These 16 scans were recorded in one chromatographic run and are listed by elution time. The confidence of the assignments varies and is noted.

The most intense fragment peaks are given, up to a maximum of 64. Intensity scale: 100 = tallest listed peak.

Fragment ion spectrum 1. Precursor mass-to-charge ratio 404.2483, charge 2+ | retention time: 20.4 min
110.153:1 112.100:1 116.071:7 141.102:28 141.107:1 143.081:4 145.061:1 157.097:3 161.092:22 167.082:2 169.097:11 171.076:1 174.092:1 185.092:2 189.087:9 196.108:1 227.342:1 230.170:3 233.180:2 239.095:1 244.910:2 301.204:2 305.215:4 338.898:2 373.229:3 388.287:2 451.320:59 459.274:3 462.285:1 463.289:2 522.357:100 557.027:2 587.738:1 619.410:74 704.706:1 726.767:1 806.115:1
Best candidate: unknown

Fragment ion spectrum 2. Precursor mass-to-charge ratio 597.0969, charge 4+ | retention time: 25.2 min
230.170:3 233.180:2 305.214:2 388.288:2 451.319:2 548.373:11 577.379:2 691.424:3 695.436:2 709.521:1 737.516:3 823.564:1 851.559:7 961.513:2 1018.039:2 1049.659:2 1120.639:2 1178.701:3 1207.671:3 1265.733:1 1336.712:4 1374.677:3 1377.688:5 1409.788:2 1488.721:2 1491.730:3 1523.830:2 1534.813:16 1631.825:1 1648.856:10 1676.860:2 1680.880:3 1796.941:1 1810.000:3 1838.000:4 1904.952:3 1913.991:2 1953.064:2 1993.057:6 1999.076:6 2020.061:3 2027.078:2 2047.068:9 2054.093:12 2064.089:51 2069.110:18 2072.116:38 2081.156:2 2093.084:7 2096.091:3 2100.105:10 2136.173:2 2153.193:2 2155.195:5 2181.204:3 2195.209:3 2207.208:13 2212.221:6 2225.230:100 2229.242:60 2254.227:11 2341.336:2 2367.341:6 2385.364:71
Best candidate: (tmtpro)-K(tmtpro)NPTESSGNTGRPK(tmtpro)
Confidence in the match: 0.90
Other candidates: none
Chemical formula: C83[13C]21H176N24[15N]6O32; Calculated monoisotopic mass: 2384.3594 Da; Order not shown by the fragments: P3-T4, S7-G8, T10-R12
Peak identities: 2385.36 is precursor | 1534.81 is y_12 | 548.37 is y_2 | 1648.86 is y_13 | 851.56 is b_2 | 1336.71 is y_10 | 1838.00 is b_12 | 737.52 is b_1 | 1178.70 is b_5 | 1810.00 is a_12 | 1207.67 is y_9 | 1523.83 is b_9 | 1049.66 is b_4 | 1120.64 is y_8 | 305.21 is intact tag | 451.32 is y_1 | 1409.79 is b_8 | 709.52 is a_1 | 823.56 is a_2 | 1265.73 is b_6 | 1631.83 is y_13-NH3

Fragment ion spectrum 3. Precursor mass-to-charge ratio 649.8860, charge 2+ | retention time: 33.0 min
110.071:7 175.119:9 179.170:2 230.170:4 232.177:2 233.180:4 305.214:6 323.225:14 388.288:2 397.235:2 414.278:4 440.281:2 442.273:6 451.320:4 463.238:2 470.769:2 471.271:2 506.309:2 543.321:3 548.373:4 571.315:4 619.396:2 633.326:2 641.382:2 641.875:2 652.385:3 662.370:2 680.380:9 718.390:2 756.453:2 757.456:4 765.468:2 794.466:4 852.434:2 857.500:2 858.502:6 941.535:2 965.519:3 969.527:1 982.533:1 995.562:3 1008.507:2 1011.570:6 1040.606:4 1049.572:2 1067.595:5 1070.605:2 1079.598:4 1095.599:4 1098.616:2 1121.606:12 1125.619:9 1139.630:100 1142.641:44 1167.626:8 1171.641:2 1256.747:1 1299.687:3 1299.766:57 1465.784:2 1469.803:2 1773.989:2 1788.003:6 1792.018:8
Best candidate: (tmtpro)-HTHLFALR
Confidence in the match: 0.90
Other candidates: none
Chemical formula: C54[13C]7H96N16[15N]2O13; Calculated monoisotopic mass: 1297.7580 Da; Order not shown by the fragments: none
Peak identities: 175.12 is y_1 | 680.38 is b_3 | 110.07 is Imm-H | 442.27 is b_1 | 1011.57 is b_6 | 305.21 is intact tag | 414.28 is a_1 | 543.32 is b_2 | 652.39 is a_3 | 857.50 is y_7 | 756.45 is y_6 | 619.40 is y_5 | 397.24 is b_4^2 | 506.31 is y_4 | 662.37 is b_3-H2O | 470.77 is b_5^2

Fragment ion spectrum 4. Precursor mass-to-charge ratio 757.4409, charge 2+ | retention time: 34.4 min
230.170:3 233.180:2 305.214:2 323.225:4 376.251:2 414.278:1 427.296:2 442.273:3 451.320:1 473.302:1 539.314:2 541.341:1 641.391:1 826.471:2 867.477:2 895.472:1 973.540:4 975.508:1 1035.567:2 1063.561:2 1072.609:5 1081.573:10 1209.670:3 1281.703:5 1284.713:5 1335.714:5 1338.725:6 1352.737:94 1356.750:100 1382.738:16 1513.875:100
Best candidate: no peptide assigned

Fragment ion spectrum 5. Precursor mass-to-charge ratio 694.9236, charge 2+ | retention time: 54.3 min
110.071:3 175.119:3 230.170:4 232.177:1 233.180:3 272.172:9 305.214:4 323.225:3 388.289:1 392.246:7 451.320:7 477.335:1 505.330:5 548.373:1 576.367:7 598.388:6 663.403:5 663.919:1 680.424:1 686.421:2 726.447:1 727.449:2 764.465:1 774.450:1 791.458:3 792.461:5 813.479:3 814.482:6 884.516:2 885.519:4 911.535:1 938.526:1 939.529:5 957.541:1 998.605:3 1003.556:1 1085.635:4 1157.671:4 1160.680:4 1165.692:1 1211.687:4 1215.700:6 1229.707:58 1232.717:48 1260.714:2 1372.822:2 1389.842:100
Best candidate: (tmtpro)-SLASQFK(tmtpro)
Confidence in the match: 0.90
Other candidates: none
Chemical formula: C51[13C]14H107N11[15N]4O17; Calculated monoisotopic mass: 1387.8320 Da; Order not shown by the fragments: none
Peak identities: 576.37 is b_3 | 451.32 is y_1 | 392.25 is b_1 | 598.39 is y_2 | 505.33 is b_2 | 663.40 is b_4 | 305.21 is intact tag | 791.46 is b_5 | 813.48 is y_4 | 884.52 is y_5 | 477.34 is a_2 | 548.37 is a_3 | 938.53 is b_6 | 726.45 is y_3

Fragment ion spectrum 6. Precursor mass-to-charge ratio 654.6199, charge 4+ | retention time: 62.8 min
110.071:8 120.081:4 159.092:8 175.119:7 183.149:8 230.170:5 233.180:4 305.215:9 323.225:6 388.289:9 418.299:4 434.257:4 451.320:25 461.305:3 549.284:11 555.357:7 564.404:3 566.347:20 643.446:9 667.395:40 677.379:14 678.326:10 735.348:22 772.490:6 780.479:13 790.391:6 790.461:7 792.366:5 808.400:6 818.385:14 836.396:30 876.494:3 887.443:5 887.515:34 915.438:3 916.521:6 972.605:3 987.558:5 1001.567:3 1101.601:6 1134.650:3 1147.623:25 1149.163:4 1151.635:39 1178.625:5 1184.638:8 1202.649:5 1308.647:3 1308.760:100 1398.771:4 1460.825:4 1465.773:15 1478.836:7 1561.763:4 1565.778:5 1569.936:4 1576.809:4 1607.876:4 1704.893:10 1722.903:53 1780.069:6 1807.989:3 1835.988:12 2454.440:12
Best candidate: (tmtpro)-EDEGTPIK(tmtpro)EDIITDK(tmtpro)
Confidence in the match: 0.99
Other candidates: none
Chemical formula: C96[13C]21H194N20[15N]6O39; Calculated monoisotopic mass: 2614.4523 Da; Order not shown by the fragments: P6-I7
Peak identities: 1722.90 is b_10 | 667.40 is y_3 | 887.52 is internal PIK(tmtpro)ED | 836.40 is b_5 | 451.32 is y_1 | 735.35 is b_4 | 566.35 is y_2 | 677.38 is internal K(tmtpro)ED | 818.39 is b_5-H2O | 780.48 is y_4 | 1835.99 is b_11 | 549.28 is b_2 | 678.33 is b_3 | 1704.89 is b_10-H2O | 305.22 is intact tag | 643.45 is internal PIK(tmtpro) | 790.46 is internal IK(tmtpro)ED | 1478.84 is b_8 | 808.40 is a_5 | 772.49 is internal PIK(tmtpro)E | 1780.07 is y_10 | 434.26 is b_1 | 1569.94 is y_8 | 1607.88 is b_9 | 1460.83 is b_8-H2O | 915.44 is b_6-H2O | 1807.99 is a_11

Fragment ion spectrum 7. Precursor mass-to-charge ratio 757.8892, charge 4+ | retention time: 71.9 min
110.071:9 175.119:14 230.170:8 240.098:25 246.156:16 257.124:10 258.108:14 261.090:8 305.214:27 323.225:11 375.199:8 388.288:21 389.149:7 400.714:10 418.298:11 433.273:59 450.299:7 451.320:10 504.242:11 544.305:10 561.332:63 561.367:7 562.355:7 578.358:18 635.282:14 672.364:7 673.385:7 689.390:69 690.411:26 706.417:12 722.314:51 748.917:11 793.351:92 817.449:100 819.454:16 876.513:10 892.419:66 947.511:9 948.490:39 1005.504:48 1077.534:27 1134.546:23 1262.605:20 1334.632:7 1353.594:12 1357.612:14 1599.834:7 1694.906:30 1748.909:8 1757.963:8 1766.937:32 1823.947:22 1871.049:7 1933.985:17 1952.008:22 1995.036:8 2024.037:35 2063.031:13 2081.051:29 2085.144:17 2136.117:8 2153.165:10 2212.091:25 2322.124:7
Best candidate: (tmtpro)-QQQQMEQEK(tmtpro)QELVASMEEAR
Confidence in the match: 0.99
Other candidates: none
Chemical formula: C113[13C]14H212N32[15N]4O44S2; Calculated monoisotopic mass: 3027.5251 Da; Order not shown by the fragments: none
Peak identities: 817.45 is b_4 | 793.35 is y_7 | 689.39 is b_3 | 892.42 is y_8 | 561.33 is b_2 | 433.27 is b_1 | 722.31 is y_6 | 1005.50 is y_9 | 948.49 is b_5 | 2024.04 is b_11 | 1766.94 is b_9 | 1694.91 is y_12 | 2081.05 is y_15 | 1077.53 is b_6 | 305.21 is intact tag | 690.41 is internal QEK(tmtpro) | 240.10 is internal EQ-H2O | 2212.09 is y_16 | 1134.55 is y_10 | 1952.01 is y_14 | 1823.95 is y_13 | 1262.61 is y_11 | 1933.99 is y_14-H2O | 819.45 is internal EQEK(tmtpro) | 246.16 is y_2 | 175.12 is y_1 | 258.11 is internal EQ | 635.28 is y_5 | 2063.03 is y_15-H2O | 504.24 is y_4 | 257.12 is internal QQ | 544.31 is b_2-NH3 | 261.09 is internal ME | 375.20 is y_3 | 2322.12 is y_17-H2O | 1334.63 is b_8 | 561.37 is internal K(tmtpro)Q | 672.36 is b_3-NH3 | 562.36 is internal EK(tmtpro) | 389.15 is internal QME

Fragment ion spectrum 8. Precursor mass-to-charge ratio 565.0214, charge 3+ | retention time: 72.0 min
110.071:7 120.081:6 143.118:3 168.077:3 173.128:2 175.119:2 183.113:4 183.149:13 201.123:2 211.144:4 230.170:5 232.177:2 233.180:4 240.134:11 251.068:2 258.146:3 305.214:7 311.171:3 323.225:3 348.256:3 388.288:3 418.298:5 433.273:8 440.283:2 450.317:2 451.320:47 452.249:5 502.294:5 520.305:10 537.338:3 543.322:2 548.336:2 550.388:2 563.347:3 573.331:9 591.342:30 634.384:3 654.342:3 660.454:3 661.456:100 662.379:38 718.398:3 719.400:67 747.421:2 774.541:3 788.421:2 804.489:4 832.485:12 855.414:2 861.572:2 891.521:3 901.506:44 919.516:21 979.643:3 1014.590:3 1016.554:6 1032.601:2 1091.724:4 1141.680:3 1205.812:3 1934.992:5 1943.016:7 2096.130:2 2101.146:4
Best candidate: (tmtpro)-QSAAGLSLPLK(tmtpro)
Confidence in the match: 0.99
Other candidates: none
Chemical formula: C64[13C]14H135N15[15N]4O21; Calculated monoisotopic mass: 1692.0431 Da; Order not shown by the fragments: P9-L10
Peak identities: 661.46 is y_3 | 719.40 is b_5 | 451.32 is y_1 | 901.51 is b_7-H2O | 662.38 is b_4 | 591.34 is b_3 | 919.52 is b_7 | 183.15 is internal LP-CO | 832.49 is b_6 | 240.13 is internal GLS-H2O | 520.31 is b_2 | 573.33 is b_3-H2O | 433.27 is b_1 | 305.21 is intact tag | 502.29 is b_2-H2O | 183.11 is internal LS-H2O | 211.14 is internal LP | 804.49 is a_6 | 1014.59 is b_8-H2O | 774.54 is y_4 | 634.38 is a_4 | 563.35 is a_3 | 258.15 is internal GLS | 891.52 is a_7 | 861.57 is y_5 | 1032.60 is b_8 | 201.12 is internal LS | 173.13 is internal LS-CO

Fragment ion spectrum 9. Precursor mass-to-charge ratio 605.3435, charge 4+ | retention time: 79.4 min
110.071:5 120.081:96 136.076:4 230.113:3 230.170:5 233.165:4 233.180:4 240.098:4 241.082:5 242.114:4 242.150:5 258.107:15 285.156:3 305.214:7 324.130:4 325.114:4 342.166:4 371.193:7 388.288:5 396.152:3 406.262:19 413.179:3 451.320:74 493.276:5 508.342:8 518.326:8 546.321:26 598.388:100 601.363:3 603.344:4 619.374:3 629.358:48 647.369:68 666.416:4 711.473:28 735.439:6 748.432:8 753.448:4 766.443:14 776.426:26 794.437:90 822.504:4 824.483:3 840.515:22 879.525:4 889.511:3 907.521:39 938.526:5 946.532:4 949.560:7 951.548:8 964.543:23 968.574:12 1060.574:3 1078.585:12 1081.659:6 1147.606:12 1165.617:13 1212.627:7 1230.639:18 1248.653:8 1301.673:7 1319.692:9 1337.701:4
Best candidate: no reliable match

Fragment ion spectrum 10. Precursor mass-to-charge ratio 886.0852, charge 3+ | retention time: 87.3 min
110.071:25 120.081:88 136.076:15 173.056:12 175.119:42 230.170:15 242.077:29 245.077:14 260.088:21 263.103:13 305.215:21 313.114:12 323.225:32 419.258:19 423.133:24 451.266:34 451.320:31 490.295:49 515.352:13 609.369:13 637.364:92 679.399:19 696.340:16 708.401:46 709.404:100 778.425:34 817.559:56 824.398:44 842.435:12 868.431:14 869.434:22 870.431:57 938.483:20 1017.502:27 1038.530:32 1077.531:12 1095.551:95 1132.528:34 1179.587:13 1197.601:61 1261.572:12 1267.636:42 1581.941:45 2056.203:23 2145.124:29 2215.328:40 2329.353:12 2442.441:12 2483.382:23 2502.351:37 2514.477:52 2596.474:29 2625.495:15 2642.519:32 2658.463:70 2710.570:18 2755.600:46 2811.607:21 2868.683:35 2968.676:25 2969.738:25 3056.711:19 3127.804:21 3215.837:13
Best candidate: no confident match

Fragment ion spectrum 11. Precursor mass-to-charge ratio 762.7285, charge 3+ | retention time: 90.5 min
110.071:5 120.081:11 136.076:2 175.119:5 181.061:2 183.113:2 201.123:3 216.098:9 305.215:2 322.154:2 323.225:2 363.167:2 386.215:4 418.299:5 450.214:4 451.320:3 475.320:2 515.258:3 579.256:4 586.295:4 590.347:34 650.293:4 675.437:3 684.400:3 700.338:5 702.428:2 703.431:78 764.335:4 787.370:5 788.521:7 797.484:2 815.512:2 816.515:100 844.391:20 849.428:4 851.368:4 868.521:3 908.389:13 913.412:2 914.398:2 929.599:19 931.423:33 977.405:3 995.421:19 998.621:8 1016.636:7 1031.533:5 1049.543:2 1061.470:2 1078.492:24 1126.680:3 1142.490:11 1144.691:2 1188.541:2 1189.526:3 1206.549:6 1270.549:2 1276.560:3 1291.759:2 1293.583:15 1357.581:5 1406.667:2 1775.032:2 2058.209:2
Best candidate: (tmtpro)-LGDLLISQFSGSNAEQM(ox)R
Confidence in the match: 0.99
Other candidates: none
Chemical formula: C91[13C]7H161N25[15N]2O33S; Calculated monoisotopic mass: 2285.1646 Da; Order not shown by the fragments: none
Peak identities: 816.52 is b_5 | 703.43 is b_4 | 590.35 is b_3 | 931.42 is y_9-CH4SO | 1078.49 is y_10-CH4SO | 844.39 is y_8-CH4SO | 929.60 is b_6 | 995.42 is y_9 | 1293.58 is y_12-CH4SO | 908.39 is y_8 | 120.08 is Imm-F | 1142.49 is y_10 | 216.10 is internal SQ | 998.62 is b_7-H2O | 1016.64 is b_7 | 788.52 is a_5 | 1206.55 is y_11-CH4SO | 418.30 is b_1 | 787.37 is y_7-CH4SO | 1357.58 is y_12 | 700.34 is y_6-CH4SO | 175.12 is y_1 | 851.37 is y_7 | 764.34 is y_6 | 586.30 is y_5-CH4SO | 579.26 is y_4 | 650.29 is y_5 | 386.22 is y_3-CH4SO | 450.21 is y_3 | 515.26 is y_4-CH4SO | 675.44 is a_4 | 977.41 is y_9-H2O | 1126.68 is b_8-H2O | 201.12 is internal IS | 1144.69 is b_8 | 1406.67 is y_13-CH4SO | 1291.76 is b_9 | 322.15 is y_2 | 305.22 is intact tag | 1270.55 is y_11 | 363.17 is internal SQF | 475.32 is b_2 | 183.11 is internal IS-H2O

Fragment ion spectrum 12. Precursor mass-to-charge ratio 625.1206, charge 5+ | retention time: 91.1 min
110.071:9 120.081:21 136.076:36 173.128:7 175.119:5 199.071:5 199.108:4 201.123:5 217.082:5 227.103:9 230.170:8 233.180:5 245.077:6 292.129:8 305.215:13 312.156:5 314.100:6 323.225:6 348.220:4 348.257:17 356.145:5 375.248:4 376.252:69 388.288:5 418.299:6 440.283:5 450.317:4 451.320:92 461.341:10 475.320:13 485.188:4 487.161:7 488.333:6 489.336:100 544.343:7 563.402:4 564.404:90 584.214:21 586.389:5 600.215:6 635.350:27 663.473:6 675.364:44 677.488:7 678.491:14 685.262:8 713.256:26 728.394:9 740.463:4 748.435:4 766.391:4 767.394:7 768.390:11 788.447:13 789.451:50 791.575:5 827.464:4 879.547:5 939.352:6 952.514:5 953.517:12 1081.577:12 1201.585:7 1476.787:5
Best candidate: (tmtpro)-AIPPGC(cam)GDEPEEEDESILDTVIK(tmtpro)
Confidence in the match: 0.90
Other candidates: none
Chemical formula: C122[13C]14H219N27[15N]4O49S; Calculated monoisotopic mass: 3120.5670 Da; Order not shown by the fragments: P4-G5, C6-E9, P10-L18, D19-T20
Peak identities: 489.34 is b_2 | 451.32 is y_1 | 564.40 is y_2 | 376.25 is b_1 | 584.21 is internal PPGC(cam)GD | 348.26 is a_1 | 305.22 is intact tag | 461.34 is a_2 | 227.10 is internal EP | 173.13 is internal SI-CO | 487.16 is internal PGC(cam)GD | 1201.59 is b_9 | 600.22 is internal PEEED | 663.47 is y_3 | 245.08 is internal DE | 201.12 is internal SI | 356.15 is internal EPE | 217.08 is internal ES | 879.55 is y_5 | 199.07 is internal ES-H2O | 586.39 is b_3 | 199.11 is internal EP-CO | 485.19 is internal EPEE | 740.46 is b_5

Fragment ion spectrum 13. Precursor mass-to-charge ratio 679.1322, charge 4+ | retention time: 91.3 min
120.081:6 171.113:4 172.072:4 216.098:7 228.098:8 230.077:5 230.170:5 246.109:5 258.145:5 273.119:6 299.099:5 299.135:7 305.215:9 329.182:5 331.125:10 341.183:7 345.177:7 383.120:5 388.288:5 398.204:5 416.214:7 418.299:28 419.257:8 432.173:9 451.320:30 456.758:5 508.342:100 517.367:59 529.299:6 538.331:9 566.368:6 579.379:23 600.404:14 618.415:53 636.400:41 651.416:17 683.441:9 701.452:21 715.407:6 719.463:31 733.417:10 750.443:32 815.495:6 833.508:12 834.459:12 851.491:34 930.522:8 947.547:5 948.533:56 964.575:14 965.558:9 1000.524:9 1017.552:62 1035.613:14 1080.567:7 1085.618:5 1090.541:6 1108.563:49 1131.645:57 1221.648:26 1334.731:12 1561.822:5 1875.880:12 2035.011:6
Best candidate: (tmtpro)-LVTTNDC(cam)ILSSAVALTNGAGK(tmtpro)
Confidence in the match: 0.99
Other candidates: none
Chemical formula: C104[13C]14H203N27[15N]4O38S; Calculated monoisotopic mass: 2712.4977 Da; Order not shown by the fragments: S10-V13
Peak identities: 508.34 is y_2 | 517.37 is b_2 | 948.53 is b_6 | 618.42 is b_3 | 1108.56 is b_7 | 636.40 is y_4 | 851.49 is y_6 | 750.44 is y_5 | 719.46 is b_4 | 451.32 is y_1 | 418.30 is b_1 | 1221.65 is b_8 | 579.38 is y_3 | 701.45 is b_4-H2O | 600.40 is b_3-H2O | 1035.61 is y_8 | 964.58 is y_7 | 834.46 is y_6-NH3 | 1334.73 is b_9 | 833.51 is b_5 | 331.13 is internal TND | 733.42 is y_5-NH3 | 305.22 is intact tag | 432.17 is internal TTND | 930.52 is b_6-H2O | 228.10 is internal SSA-H2O | 216.10 is internal TN | 416.21 is internal VTTN | 345.18 is internal SSAV | 1080.57 is a_7 | 273.12 is internal TNG | 815.50 is b_5-H2O | 947.55 is y_7-NH3 | 1561.82 is b_12-H2O | 258.15 is internal SAV | 246.11 is internal SSA | 329.18 is internal LTN | 230.08 is internal ND | 171.11 is internal AV | 172.07 is internal NG

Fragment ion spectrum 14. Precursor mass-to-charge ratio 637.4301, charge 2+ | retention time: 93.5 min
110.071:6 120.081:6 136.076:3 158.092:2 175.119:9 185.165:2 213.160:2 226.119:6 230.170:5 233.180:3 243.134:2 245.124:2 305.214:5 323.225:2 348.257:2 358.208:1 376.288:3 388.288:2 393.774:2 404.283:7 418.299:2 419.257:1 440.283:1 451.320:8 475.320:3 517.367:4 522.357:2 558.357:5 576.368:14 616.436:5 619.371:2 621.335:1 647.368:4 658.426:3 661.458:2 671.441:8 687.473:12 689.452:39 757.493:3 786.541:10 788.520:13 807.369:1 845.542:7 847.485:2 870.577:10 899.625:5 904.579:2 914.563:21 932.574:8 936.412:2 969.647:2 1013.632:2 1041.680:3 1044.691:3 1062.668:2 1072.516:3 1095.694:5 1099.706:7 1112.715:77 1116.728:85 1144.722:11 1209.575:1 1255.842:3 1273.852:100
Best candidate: (tmtpro)-VLVAVLLSR
Confidence in the match: 0.90
Other candidates: none
Chemical formula: C53[13C]7H109N13[15N]2O14; Calculated monoisotopic mass: 1272.8454 Da; Order not shown by the fragments: L7-S8
Peak identities: 1273.85 is precursor | 687.47 is b_4 | 870.58 is y_8 | 786.54 is b_5 | 175.12 is y_1 | 404.28 is b_1 | 305.21 is intact tag | 899.63 is b_6 | 616.44 is b_3 | 517.37 is b_2 | 757.49 is y_7 | 658.43 is y_6 | 376.29 is a_1 | 245.12 is y_2-NH3 | 158.09 is y_1-NH3 | 358.21 is y_3-NH3

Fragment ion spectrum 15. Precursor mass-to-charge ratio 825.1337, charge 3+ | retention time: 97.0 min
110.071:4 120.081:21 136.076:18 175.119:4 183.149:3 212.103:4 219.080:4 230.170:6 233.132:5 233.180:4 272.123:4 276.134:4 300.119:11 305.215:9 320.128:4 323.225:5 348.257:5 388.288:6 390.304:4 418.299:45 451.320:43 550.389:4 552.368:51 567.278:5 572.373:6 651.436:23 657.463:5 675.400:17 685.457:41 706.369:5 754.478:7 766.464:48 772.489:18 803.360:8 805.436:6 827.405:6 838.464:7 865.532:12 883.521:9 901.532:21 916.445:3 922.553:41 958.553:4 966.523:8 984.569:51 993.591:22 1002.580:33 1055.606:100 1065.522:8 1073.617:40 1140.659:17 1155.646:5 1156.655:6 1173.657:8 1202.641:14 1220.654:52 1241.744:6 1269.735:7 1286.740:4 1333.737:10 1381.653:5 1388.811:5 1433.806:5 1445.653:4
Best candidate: (tmtpro)-LPGISETAM(ox)IFAGVDVTK(tmtpro)
Confidence in the match: 0.99
Other candidates: none
Chemical formula: C99[13C]14H187N21[15N]4O33S; Calculated monoisotopic mass: 2472.3795 Da; Order not shown by the fragments: P2-G3
Peak identities: 1055.61 is b_8-H2O | 1220.65 is b_9 | 984.57 is b_7-H2O | 552.37 is y_2 | 766.46 is y_4 | 418.30 is b_1 | 451.32 is y_1 | 685.46 is b_4 | 922.55 is y_6 | 1073.62 is b_8 | 1002.58 is b_7 | 651.44 is y_3 | 993.59 is y_7 | 901.53 is b_6 | 120.08 is Imm-F | 772.49 is b_5 | 1140.66 is y_8 | 1202.64 is b_9-H2O | 865.53 is y_5 | 1333.74 is b_10 | 883.52 is b_6-H2O | 305.22 is intact tag | 1269.74 is b_10-CH4SO | 754.48 is b_5-H2O | 572.37 is b_3 | 1156.66 is b_9-CH4SO | 657.46 is a_4 | 320.13 is internal TAM(ox) | 390.30 is a_1 | 219.08 is internal AM(ox) | 276.13 is internal FAG | 272.12 is internal GVD

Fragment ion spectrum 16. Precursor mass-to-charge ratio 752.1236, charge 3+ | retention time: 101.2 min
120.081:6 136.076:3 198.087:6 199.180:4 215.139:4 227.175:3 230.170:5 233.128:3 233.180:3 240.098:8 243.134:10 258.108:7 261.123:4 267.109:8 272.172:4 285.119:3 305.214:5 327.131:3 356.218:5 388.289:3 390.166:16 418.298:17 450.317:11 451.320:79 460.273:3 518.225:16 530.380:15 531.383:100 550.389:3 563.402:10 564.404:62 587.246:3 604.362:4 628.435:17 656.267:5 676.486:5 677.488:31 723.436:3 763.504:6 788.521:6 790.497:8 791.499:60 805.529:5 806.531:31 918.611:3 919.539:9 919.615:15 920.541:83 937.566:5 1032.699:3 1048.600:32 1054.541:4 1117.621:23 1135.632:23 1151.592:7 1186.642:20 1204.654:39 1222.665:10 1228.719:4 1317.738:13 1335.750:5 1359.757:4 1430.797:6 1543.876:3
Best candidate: (tmtpro)-LLPYEQSSLLELIK(tmtpro)
Confidence in the match: 0.99
Other candidates: none
Chemical formula: C93[13C]14H178N18[15N]4O29; Calculated monoisotopic mass: 2253.3481 Da; Order not shown by the fragments: none
Peak identities: 531.38 is b_2 | 920.54 is b_5 | 451.32 is y_1 | 564.40 is y_2 | 791.50 is b_4 | 1204.65 is b_8-H2O | 1048.60 is b_6 | 806.53 is y_4 | 677.49 is y_3 | 1117.62 is b_7-H2O | 1135.63 is b_7 | 418.30 is b_1 | 628.44 is b_3 | 390.17 is internal PYE | 518.23 is internal PYEQ | 919.62 is y_5 | 1317.74 is b_9-H2O | 1222.67 is b_8 | 243.13 is internal LE | 240.10 is internal EQ-H2O | 258.11 is internal EQ | 763.50 is a_4 | 788.52 is y_4-H2O | 305.21 is intact tag | 1335.75 is b_9 | 356.22 is internal LLE | 199.18 is internal LL-CO | 215.14 is internal LE-CO | 261.12 is internal PY | 227.18 is internal LL | 136.08 is Imm-Y | 1032.70 is y_6 | 233.13 is internal PY-CO | 723.44 is y_10-H2O^2

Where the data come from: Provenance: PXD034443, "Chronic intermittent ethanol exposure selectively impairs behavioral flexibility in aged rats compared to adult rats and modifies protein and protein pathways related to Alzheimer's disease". Taxonomy: Rattus norvegicus. Sample details: material: hippocampus; time: aged (70 weeks old at start); tmt mix: ethanol gavage and water gavage rats; fraction: 14. The proteins were cleaved with trypsin. Spectra from Q Exactive HF.